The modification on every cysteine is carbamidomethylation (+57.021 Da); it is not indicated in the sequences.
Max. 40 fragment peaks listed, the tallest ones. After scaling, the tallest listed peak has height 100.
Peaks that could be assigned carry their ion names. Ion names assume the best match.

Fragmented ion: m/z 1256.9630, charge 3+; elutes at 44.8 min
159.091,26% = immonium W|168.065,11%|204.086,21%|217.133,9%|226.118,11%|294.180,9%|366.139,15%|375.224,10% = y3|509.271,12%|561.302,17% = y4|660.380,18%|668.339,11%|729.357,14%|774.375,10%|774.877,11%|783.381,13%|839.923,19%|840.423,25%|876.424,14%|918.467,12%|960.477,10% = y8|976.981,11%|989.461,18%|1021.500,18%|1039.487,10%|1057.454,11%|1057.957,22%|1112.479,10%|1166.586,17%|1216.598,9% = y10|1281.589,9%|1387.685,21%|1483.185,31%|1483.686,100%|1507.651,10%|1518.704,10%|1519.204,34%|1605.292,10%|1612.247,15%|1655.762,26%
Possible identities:
#1 SLGFCDTTNKGLFQVVSGGMVLQLQQGDQVWVEK 60%
#2 something unlisted 40%

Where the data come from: Experimental condition: material: plasma. Enzyme used for proteolysis: trypsin. Tandem mass spectra were obtained by HCD.